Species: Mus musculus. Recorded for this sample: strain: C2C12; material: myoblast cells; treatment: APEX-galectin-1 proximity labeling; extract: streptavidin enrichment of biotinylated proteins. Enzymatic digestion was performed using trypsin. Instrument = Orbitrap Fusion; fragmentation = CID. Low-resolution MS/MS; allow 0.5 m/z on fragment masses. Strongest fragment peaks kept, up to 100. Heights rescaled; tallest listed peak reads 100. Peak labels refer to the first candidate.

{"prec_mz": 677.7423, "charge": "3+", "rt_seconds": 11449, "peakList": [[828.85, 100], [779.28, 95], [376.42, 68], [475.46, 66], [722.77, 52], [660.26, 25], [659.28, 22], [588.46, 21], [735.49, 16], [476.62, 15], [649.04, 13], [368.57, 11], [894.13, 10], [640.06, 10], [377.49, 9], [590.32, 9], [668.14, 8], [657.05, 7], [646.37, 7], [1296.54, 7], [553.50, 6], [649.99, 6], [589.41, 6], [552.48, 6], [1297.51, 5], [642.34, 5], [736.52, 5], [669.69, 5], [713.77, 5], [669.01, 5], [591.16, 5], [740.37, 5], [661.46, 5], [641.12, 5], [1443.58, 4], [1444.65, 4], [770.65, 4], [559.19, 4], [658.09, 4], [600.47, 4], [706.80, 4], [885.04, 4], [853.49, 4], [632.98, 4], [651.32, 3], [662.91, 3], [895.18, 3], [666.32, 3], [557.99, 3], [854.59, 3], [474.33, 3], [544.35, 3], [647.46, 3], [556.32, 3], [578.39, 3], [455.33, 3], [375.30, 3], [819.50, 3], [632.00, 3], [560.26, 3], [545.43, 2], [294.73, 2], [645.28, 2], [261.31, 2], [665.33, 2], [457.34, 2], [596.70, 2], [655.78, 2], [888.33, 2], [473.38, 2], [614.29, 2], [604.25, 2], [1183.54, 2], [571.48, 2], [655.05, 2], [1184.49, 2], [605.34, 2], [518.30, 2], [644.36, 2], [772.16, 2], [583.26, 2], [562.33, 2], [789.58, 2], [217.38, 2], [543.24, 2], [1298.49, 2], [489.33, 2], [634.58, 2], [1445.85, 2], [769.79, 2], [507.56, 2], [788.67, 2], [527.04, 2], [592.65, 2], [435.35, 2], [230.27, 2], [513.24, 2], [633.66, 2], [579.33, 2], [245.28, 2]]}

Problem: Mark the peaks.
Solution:
m/z 376.42: y1 +K[TMT6plex]
m/z 475.46: y2 +V
m/z 588.46: y3 +L
m/z 735.49: y4 +F
m/z 368.57: y4 2+
m/z 590.32: y8 2+
m/z 894.13: y14 2+
m/z 455.33: b4
m/z 556.32: b5 +T
m/z 740.37: b7 +LA
m/z 853.49: b8 +L
m/z 1183.54: b11 +DNT
m/z 649.04: b12 2+ +L
m/z 722.77: b13 2+ +F
m/z 779.28: b14 2+ +L
m/z 828.85: b15 2+ +V
m/z 457.34: y2-H2O
m/z 640.06: b12-H2O 2+
m/z 377.49: y1 M+1
m/z 476.62: y2 M+1
m/z 589.41: y3 M+1
m/z 736.52: y4 M+1

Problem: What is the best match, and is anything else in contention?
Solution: MIPITLALDNTLFLVK[TMT6plex]
Match probability: 99%

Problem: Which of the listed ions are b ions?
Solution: b4, b5, b7, b8, b11, b12, b13, b14 and b15.

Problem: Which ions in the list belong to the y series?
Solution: y1, y2, y3, y4, y8 and y14.